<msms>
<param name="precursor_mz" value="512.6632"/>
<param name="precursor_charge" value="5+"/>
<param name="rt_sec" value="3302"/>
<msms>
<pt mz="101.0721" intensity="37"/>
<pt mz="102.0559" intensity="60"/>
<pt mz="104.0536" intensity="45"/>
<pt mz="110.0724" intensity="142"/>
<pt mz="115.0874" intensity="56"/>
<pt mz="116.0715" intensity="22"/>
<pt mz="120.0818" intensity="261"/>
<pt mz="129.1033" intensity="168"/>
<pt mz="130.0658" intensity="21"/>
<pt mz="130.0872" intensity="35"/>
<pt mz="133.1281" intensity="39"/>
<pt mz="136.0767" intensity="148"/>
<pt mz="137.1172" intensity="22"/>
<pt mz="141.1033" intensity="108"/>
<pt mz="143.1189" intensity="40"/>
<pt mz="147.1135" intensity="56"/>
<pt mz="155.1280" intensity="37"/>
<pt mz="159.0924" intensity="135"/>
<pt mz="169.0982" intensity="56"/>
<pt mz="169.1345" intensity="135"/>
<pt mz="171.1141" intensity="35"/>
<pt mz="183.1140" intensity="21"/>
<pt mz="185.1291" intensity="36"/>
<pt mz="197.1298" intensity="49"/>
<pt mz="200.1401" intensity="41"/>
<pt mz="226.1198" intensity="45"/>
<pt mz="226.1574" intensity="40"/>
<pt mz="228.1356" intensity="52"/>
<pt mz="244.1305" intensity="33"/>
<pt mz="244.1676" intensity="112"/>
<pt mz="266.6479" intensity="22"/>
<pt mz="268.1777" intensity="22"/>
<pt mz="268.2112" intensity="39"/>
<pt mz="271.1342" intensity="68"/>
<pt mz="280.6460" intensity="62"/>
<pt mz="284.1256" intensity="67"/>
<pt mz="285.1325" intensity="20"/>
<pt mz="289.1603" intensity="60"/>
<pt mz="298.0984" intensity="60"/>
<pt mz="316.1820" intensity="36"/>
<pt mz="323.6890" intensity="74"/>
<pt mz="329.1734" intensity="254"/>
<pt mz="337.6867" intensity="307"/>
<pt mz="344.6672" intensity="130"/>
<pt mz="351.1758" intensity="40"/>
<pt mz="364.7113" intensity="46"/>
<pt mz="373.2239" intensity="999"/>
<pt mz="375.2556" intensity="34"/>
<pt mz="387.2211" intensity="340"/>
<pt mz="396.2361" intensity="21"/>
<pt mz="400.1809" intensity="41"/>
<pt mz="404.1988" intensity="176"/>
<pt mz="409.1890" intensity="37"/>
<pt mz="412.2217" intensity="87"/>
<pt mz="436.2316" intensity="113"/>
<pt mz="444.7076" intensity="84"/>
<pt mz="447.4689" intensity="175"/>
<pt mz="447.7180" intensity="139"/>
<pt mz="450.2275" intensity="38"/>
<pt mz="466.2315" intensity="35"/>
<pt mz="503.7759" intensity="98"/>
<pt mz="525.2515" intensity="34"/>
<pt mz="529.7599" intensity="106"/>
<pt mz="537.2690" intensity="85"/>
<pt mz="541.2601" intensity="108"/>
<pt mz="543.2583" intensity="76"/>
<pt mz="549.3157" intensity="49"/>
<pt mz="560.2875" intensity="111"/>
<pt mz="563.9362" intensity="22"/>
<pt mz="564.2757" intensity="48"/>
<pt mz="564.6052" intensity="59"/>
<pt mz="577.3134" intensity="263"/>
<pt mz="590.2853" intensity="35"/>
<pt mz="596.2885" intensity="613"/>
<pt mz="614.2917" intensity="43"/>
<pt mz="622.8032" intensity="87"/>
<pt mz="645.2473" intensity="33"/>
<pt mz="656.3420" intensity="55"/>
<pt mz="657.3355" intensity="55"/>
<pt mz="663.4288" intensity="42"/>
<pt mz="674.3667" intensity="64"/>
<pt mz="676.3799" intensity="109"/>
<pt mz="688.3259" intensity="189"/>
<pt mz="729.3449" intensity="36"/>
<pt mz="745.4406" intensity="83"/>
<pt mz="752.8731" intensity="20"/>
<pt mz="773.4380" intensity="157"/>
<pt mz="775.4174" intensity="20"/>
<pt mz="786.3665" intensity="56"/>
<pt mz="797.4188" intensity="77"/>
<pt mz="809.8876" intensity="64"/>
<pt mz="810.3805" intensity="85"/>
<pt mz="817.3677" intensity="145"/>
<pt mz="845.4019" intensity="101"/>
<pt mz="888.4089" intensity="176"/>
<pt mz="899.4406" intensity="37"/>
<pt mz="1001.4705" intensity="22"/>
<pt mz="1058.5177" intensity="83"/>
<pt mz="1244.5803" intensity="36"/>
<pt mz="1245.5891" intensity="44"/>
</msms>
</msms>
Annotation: 147.11 y(1) +K, 244.17 y(2) +P, 404.20 y(3) +C[Carbamidomethyl], 541.26 y(4) +H, 271.13 y(4)++, 688.33 y(5) +F, 344.67 y(5)++, 817.37 y(6) +E, 409.19 y(6)++, 888.41 y(7) +A, 444.71 y(7)++, 1058.52 y(9) +GL, 529.76 y(9)++, 622.80 y(10)++ +W, 809.89 y(13)++ +DKM, 845.40 y(14)++ +A, 563.94 y(14)+++, 596.29 y(15)+++ +P, 577.31 b(4), 289.16 b(4)++, 674.37 b(5) +P, 337.69 b(5)++, 773.44 b(6) +V, 387.22 b(6)++, 129.10 y(1)-H2O, 130.09 y(1)-NH3, 226.16 y(2)-H2O, 400.18 y(6)-H2O++, 614.29 y(10)-NH3++, 268.18 b(2)-NH3, 560.29 b(4)-NH3, 280.65 b(4)-NH3++, 657.34 b(5)-NH3, 329.17 b(5)-NH3++, 549.32 a(4), 745.44 a(6), 141.10 internal PA-CO, 143.12 internal GL-CO, 169.10 internal PA, 169.13 internal PV-CO, 171.11 internal GL, 185.13 internal LA, 197.13 internal PV, 244.13 internal DK, 284.13 internal PAD, 298.10 internal HC[Carbamidomethyl], 412.22 internal PADK, 729.34 internal PADKMW, 102.06 E immonium, 104.05 M immonium, 110.07 H immonium, 120.08 F immonium, 136.08 Y immonium, 159.09 W immonium
Rank 1: KRYEPVPADKMWGLAEFHC[Carbamidomethyl]PK
Est. probability: 99%
Other candidates: none close
Modified residues: carbamidomethylation on C19
Monoisotopic mass: 2558.2563 Da
Precursor error: +9.1 ppm
Share of listed intensity explained: 65%
Backbone bonds with an ion: 14 of 20
Protein's organism: Homo sapiens
Observed mass: 2558.280 Da
Stretches of unproven order: K1-E4, D9-M11, G13-L14

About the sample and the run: Taxon: Homo sapiens. Sample conditions: extract: whole proteome; method: triplex SILAC (light/medium/heavy), basic reversed-phase fractionation, Q Exactive; silac mix: light DMSO, medium lenalidomide 1 uM, heavy lenalidomide 10 uM; fraction: 17. The protein sample was treated with trypsin for digestion. Fragmentation by HCD.